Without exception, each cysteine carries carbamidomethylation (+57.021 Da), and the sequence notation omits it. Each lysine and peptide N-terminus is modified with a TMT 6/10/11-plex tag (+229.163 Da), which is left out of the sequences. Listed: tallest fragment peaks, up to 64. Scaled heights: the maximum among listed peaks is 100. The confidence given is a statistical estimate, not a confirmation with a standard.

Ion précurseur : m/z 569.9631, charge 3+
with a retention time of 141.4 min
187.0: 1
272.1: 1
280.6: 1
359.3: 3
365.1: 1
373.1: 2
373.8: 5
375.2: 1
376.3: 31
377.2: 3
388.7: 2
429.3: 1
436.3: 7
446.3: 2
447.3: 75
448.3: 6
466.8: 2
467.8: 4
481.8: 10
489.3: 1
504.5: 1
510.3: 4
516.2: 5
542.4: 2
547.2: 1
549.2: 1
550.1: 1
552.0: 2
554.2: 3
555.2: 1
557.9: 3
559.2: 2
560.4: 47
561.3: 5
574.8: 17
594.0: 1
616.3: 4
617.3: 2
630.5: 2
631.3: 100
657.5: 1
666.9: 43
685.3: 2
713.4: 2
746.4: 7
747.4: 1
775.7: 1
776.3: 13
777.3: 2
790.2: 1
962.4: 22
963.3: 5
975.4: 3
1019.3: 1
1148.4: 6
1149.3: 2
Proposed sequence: EPCCWWLAK
Certainty: confident, 99%
Also possible: none in contention
Modifications: only the fixed ones
Formula: C73[13C]8H120N16[15N]2O18S2
Share of listed intensity explained: 86%
Backbone bonds with an ion: 6 of 8
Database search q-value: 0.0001
Protein match: Fragile X messenger ribonucleoprotein 1 (FMR1, Q06787)
Protein positions: 75-83
Order taken from the database: E1-C3
Marked peaks:
187.0: 1 unknown
272.1: 1 unknown
280.6: 1 unknown
359.3: 3 unknown
365.1: 1 unknown
373.1: 2 unknown
373.8: 5 y4²⁺
375.2: 1 unknown
376.3: 31 y1
377.2: 3 y1 M+1
388.7: 2 unknown
429.3: 1 unknown
436.3: 7 unknown
446.3: 2 unknown
447.3: 75 y2
448.3: 6 y2 M+1
466.8: 2 y5²⁺
467.8: 4 unknown
481.8: 10 b5²⁺
489.3: 1 unknown
504.5: 1 unknown
510.3: 4 unknown
516.2: 5 unknown
542.4: 2 unknown
547.2: 1 unknown
549.2: 1 unknown
550.1: 1 unknown
552.0: 2 unknown
554.2: 3 unknown
555.2: 1 unknown
557.9: 3 unknown
559.2: 2 unknown
560.4: 47 y3
561.3: 5 y3 M+1
574.8: 17 b6²⁺
594.0: 1 unknown
616.3: 4 b3
617.3: 2 b3 M+1
630.5: 2 unknown
631.3: 100 b7²⁺
657.5: 1 unknown
666.9: 43 b8²⁺
685.3: 2 unknown
713.4: 2 unknown
746.4: 7 y4
747.4: 1 y4 M+1
775.7: 1 unknown
776.3: 13 b4
777.3: 2 b4 M+1
790.2: 1 unknown
962.4: 22 b5
963.3: 5 b5 M+1
975.4: 3 unknown
1019.3: 1 unknown
1148.4: 6 b6
1149.3: 2 b6 M+1

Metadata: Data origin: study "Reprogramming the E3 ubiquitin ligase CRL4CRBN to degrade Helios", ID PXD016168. Source species: Homo sapiens. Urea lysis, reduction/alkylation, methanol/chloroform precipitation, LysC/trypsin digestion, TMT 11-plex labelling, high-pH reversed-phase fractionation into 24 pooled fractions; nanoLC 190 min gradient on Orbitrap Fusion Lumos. Recorded for this sample: run type: fraction series; strain: Jurkat; material: cells; health: T-cell acute lymphoblastic leukemia cell line; time: 4 hours; tmt channels: vehicle (DMSO) x3, ALV1 1 µM, ALV2 1 µM; fraction: 6. Digestion of the proteins employed trypsin. Which instrument and fragmentation? Orbitrap Fusion Lumos and CID. Fragment tolerance: 0.5 m/z.